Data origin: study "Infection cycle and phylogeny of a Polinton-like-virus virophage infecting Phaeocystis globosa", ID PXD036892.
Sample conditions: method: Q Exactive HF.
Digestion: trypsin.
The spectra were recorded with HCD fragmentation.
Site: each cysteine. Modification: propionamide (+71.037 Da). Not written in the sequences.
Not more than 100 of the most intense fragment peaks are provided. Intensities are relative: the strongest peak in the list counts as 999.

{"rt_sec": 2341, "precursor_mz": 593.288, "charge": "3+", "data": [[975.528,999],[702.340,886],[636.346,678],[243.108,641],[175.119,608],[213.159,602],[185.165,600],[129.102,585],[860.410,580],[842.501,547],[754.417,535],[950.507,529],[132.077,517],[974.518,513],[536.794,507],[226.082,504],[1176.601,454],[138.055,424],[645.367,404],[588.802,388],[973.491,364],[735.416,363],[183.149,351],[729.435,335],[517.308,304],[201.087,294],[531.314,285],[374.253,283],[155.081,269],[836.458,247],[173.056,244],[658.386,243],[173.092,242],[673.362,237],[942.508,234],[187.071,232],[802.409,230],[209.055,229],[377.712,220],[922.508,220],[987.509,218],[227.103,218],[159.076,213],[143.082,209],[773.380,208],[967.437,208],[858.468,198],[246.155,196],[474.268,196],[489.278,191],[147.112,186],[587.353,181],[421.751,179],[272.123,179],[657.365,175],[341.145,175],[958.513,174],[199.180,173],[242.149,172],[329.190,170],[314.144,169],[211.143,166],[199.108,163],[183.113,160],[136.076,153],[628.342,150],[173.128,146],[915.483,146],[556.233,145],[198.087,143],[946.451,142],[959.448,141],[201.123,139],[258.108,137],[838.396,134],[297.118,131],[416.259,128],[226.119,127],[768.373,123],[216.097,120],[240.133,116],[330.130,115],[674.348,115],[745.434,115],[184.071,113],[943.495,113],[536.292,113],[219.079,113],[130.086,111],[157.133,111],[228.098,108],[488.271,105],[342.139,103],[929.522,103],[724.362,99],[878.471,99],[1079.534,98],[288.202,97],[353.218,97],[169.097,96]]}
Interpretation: NQASSNPENTVFDAKR [very strong, 99%]
Modified residues: none
Chemical formula: C73H116N24O28
Calculated monoisotopic mass: 1776.8391 Da
Matched intensity: 22%
Cleavages seen: 11 of 15
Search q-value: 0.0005
From protein: Heat shock protein 70 (PANT1444_LOCUS8550, A0A7S0EHN2)
Protein positions: 130-145
Residues whose order the peaks leave open: N1-Q2, S4-N6, A14-K15
What each peak is:
y1 175.119
b2-NH3 226.082
b2 243.108
b3-NH3 297.118
b3 314.144
int. NPE 341.145
y3 374.253
y4 489.278
y10++ 588.802
y5 636.346
y6 735.416
y14++ 768.373
y7 836.458
y8 950.507
y9 1079.534
y10 1176.601